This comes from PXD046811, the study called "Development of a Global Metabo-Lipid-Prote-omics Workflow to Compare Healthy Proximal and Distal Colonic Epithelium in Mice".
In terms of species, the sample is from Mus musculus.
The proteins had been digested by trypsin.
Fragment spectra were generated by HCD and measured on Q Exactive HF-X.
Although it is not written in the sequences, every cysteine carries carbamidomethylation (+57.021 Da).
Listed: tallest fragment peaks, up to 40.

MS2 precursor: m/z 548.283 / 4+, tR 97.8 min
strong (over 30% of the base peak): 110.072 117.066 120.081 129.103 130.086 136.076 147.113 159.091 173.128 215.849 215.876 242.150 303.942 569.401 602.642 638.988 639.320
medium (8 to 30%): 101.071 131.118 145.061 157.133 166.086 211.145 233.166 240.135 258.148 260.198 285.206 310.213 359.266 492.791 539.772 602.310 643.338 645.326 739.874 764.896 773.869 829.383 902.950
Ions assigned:
147.113: y1+
260.198: y2+
359.266: y3+
569.401: y5+
285.206: y5++
492.791: y8++
643.338: y10++
764.896: y12++
902.950: y14++
602.310: y14+++
145.061: b2+
258.148: b3+
129.103: y1-H2O+
130.086: y1-NH3+
240.135: b3-H2O+
117.066: a2+
211.145: int. PI
242.150: int. LQ
310.213: int. PIV
101.071: Q immonium
110.072: H immonium
120.081: F immonium
159.091: W immonium
602.642: y14+++ isotope
Top candidate: GSLQFEDKWDFMHPIVLK - almost certain, 99%
Modifications: none; Elemental formula: C103H152N24O27S; Matched intensity: 60%; Bonds covered: 10 of 17; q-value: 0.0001; From protein: Cullin-5 (Cul5, Q9D5V5); Position in protein: 11-28; Residues the ladder does not order: G1-S2, F5-E6, D7-K8, W9-D10, F11-H13, P14-I15